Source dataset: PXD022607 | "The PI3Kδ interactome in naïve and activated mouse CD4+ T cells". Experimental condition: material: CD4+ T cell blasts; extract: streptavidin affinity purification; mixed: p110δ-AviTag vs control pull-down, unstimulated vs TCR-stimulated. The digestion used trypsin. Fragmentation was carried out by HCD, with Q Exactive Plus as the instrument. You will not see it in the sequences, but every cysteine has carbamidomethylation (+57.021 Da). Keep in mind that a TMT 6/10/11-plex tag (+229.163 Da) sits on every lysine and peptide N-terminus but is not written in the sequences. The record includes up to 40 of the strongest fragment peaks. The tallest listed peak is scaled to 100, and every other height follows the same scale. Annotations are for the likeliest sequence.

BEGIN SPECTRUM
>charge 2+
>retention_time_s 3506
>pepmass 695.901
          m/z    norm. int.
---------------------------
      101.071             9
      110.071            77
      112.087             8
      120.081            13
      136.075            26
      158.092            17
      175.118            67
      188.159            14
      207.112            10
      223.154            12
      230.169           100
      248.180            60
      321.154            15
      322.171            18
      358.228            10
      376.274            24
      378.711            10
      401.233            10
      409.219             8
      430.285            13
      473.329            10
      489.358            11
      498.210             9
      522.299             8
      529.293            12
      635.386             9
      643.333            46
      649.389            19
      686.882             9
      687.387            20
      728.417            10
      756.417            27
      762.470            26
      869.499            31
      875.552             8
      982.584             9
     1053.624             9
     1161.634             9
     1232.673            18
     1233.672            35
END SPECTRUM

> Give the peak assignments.
101.071 is immonium Q, 112.087 is immonium R-NH3, 136.075 is immonium Y, 158.092 is y1-NH3+, 175.118 is y1+, 230.169 is intact tag, 321.154 is y2-NH3+, 401.233 is b2+, 409.219 is y3+, 522.299 is y4+, 529.293 is b3+, 635.386 is y5+, 643.333 is b4+, 687.387 is precursor-NH3++, 728.417 is a5+, 756.417 is b5+, 869.499 is b6+, 982.584 is b7+, 1053.624 is b8+

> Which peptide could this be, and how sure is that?
* GNQNILIAYR: 0.99